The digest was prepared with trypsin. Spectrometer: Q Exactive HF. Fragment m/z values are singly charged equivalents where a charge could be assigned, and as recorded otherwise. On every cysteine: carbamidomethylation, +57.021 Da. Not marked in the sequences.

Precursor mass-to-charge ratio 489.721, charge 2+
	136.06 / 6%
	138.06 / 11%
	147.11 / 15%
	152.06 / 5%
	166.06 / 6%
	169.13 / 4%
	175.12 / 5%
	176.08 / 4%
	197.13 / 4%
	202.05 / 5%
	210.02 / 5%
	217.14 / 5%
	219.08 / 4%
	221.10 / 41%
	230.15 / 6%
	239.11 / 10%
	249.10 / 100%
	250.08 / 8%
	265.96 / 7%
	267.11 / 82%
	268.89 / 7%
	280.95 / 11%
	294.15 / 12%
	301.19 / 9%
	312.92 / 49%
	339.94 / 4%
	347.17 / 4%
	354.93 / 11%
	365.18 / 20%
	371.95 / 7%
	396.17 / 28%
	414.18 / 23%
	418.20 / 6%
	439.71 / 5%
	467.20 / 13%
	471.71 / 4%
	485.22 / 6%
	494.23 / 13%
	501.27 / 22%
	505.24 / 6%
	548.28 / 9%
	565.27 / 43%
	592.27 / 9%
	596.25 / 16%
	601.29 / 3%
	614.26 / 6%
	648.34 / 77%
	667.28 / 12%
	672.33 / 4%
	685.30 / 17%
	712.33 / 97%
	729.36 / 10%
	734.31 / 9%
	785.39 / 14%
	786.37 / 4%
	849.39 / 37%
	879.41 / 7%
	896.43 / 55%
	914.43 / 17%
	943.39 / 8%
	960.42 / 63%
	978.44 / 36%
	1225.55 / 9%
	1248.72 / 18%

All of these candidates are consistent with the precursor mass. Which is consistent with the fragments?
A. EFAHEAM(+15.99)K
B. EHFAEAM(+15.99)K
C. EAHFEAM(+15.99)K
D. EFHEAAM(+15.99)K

Answer: B

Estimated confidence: confident
Fragment matches:
147.11 → y_1
219.08 → internal AM(+15.99)
230.15 → y_2-CH4SO
239.11 → a_2
249.10 → b_2-H2O
267.11 → b_2
294.15 → y_2
301.19 → y_3-CH4SO
365.18 → y_3
396.17 → b_3-H2O
414.18 → b_3
467.20 → b_4-H2O
485.22 → b_4
494.23 → y_4
501.27 → y_5-CH4SO
565.27 → y_5
596.25 → b_5-H2O
614.26 → b_5
648.34 → y_6-CH4SO
667.28 → b_6-H2O
685.30 → b_6
712.33 → y_6
785.39 → y_7-CH4SO
849.39 → y_7
978.44 → parent